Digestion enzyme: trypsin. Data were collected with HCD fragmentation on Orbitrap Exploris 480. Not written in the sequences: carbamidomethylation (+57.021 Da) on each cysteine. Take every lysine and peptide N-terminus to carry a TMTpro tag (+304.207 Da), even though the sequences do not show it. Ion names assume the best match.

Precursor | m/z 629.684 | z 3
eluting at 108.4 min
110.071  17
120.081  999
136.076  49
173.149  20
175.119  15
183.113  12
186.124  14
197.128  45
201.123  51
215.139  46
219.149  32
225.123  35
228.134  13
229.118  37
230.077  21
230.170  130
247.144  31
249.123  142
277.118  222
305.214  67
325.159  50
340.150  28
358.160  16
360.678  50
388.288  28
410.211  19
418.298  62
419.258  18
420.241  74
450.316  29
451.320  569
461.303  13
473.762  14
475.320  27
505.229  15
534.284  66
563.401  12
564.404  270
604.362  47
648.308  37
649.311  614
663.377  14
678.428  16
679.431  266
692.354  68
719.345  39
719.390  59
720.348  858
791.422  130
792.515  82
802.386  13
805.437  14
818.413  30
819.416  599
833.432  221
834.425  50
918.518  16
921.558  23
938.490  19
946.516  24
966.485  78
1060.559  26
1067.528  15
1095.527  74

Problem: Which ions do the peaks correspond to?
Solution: y_1 = 451.320, y_2 = 564.404, y_3 = 679.431, y_4 = 792.515, y_5 = 921.558, b_1 = 420.241, b_2 = 534.284, b_3 = 649.311, b_4 = 720.348, b_5 = 819.416, b_6 = 966.485, b_7 = 1095.527, b_5-NH3 = 802.386, a_4 = 692.354, a_5 = 791.422, a_6 = 938.490, a_7 = 1067.528, ID-CO internal = 201.123, VF-CO internal = 219.149, ID internal = 229.118, ND internal = 230.077, VF internal = 247.144, FE-CO internal = 249.123, FE internal = 277.118, EID-H2O internal = 340.150, EID internal = 358.160, FEID internal = 505.229, Imm-F = 120.081, intact tag = 305.214

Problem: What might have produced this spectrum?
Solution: DNDAVFEIDIK [almost certain]

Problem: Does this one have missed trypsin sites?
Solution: Zero.

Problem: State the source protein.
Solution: Titin (TTN, Q8WZ42), residues 9597 to 9607.

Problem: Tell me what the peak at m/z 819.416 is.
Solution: Peak at m/z 819.416, assigned b_5: the first 5 residues (DNDAV), charge 1+.